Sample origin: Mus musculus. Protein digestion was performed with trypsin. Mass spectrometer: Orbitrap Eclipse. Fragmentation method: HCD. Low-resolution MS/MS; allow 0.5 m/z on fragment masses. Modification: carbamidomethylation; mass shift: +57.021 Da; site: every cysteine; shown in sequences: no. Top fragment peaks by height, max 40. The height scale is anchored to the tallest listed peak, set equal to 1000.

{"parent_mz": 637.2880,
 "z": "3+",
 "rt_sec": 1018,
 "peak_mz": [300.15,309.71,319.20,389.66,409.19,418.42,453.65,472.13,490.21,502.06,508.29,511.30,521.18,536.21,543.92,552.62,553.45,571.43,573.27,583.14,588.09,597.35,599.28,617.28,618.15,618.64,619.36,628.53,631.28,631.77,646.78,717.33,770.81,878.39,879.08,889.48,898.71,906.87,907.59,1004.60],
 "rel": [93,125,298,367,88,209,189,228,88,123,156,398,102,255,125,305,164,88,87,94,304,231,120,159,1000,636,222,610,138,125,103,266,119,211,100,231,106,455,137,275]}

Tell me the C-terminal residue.
Residue: lysine (K).

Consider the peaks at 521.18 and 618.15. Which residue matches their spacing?
The gap is 96.97, which matches proline (P), residue mass 97.05.

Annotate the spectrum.
319.20 -> y3, 521.18 -> y5, 618.15 -> y6, 309.71 -> y6++, 717.33 -> y7, 889.48 -> y9, 1004.60 -> y10, 770.81 -> y16++, 878.39 -> y18++, 906.87 -> y19++, 389.66 -> b8++, 418.42 -> b9++, 453.65 -> b10++, 511.30 -> b11++, 597.35 -> b13++, 646.78 -> b14++

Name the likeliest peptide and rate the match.
PGSQAAEHGADTAVPSDGDK
P(correct): 99%
Lower-ranked matches: none close

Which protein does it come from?
Heat shock 70 kDa protein 4 (Hspa4, Q61316), residues 814 to 833.